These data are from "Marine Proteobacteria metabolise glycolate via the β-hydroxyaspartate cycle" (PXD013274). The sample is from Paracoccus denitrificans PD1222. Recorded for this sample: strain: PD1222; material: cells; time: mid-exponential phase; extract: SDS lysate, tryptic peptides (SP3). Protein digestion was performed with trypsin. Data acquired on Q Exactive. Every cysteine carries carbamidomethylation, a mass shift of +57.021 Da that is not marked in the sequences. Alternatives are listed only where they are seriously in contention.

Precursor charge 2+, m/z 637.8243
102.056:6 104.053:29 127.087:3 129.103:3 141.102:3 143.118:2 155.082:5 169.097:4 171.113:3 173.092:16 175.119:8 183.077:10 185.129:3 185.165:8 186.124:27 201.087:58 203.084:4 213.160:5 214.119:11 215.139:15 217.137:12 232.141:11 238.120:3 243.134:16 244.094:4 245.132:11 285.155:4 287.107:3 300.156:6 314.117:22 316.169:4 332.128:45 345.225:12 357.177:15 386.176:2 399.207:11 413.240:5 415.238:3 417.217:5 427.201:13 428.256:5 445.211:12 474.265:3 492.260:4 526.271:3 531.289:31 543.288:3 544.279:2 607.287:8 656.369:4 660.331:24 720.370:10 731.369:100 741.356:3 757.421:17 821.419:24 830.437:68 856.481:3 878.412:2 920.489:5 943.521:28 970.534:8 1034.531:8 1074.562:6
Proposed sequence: EAMLVAEGEIGR (near certain)
Mods: none | Elemental formula: C53H91N15O19S | Mass error: +0.3 ppm | Explained intensity: 77% | Source protein: Acetyl-coenzyme A carboxylase carboxyl transferase subunit beta (accD, A1B3I5) | Residues: 108-119 | Taxon: Paracoccus denitrificans
Ions assigned: [(102.056, "a1"), (104.053, "immonium M"), (143.118, "int. VA-CO"), (171.113, "int. VA"), (173.092, "a2"), (175.119, "y1"), (183.077, "b2-H2O"), (185.165, "int. LV-CO"), (201.087, "b2"), (203.084, "int. AM"), (213.160, "int. LV"), (215.139, "int. EI-CO"), (217.137, "int. ML-CO"), (232.141, "y2"), (243.134, "int. EI"), (245.132, "int. ML"), (300.156, "int. VAE"), (314.117, "b3-H2O"), (316.169, "int. AML"), (332.128, "b3"), (345.225, "y3"), (357.177, "int. VAEG"), (413.240, "int. LVAE"), (415.238, "int. AMLV"), (417.217, "a4"), (427.201, "b4-H2O"), (445.211, "b4"), (474.265, "y4"), (526.271, "b5-H2O"), (531.289, "y5"), (544.279, "b5"), (660.331, "y6"), (731.369, "y7"), (830.437, "y8"), (943.521, "y9"), (1074.562, "y10")]